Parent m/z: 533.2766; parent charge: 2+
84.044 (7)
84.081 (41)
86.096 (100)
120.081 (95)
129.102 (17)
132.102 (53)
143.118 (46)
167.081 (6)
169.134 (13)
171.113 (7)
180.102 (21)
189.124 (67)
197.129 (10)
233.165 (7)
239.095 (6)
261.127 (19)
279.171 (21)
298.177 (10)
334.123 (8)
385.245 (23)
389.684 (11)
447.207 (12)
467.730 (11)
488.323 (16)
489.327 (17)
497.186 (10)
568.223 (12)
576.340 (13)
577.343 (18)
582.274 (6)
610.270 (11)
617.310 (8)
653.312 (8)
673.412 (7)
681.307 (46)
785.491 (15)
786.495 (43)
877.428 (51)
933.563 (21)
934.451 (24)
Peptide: IM[Oxidation]WYAPVGI
Reliability: secure
Theoretical neutral mass: 1064.5365 Da | Precursor mass error: +2.0 ppm | Explained intensity: 51% | Bond coverage: 6 of 8 | Stretches of unproven order: I1-M2, P6-V7
Peak annotations:
84.044 (7) [unknown]
84.081 (41) [unknown]
86.096 (100) [imm(L/I)]
120.081 (95) [unknown]
129.102 (17) [unknown]
132.102 (53) [y1]
143.118 (46) [unknown]
167.081 (6) [unknown]
169.134 (13) [unknown]
171.113 (7) [y2-H2O]
180.102 (21) [unknown]
189.124 (67) [y2]
197.129 (10) [b2-CH4SO]
233.165 (7) [unknown]
239.095 (6) [unknown]
261.127 (19) [b2]
279.171 (21) [unknown]
298.177 (10) [unknown]
334.123 (8) [internal M[Oxidation]W]
385.245 (23) [y4]
389.684 (11) [unknown]
447.207 (12) [b3]
467.730 (11) [unknown]
488.323 (16) [unknown]
489.327 (17) [unknown]
497.186 (10) [internal M[Oxidation]WY]
568.223 (12) [internal M[Oxidation]WYA]
576.340 (13) [unknown]
577.343 (18) [unknown]
582.274 (6) [a4]
610.270 (11) [b4]
617.310 (8) [b5-CH4SO]
653.312 (8) [a5]
673.412 (7) [unknown]
681.307 (46) [b5]
785.491 (15) [unknown]
786.495 (43) [unknown]
877.428 (51) [b7]
933.563 (21) [unknown]
934.451 (24) [b8]

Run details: Sample: Homo sapiens. Recorded for this sample: run type: fraction series; strain: SK-N-MC expressing HLA-A*02:01; material: cells; health: Ewing sarcoma; treatment: interferon gamma; dose: 100 IU/mL; time: 24 h; extract: HLA class I peptides (bb7.2 immunoprecipitation); fraction: 7. No protease digestion was performed before the peptides were measured. Acquisition details: instrument Orbitrap Fusion, fragmentation HCD.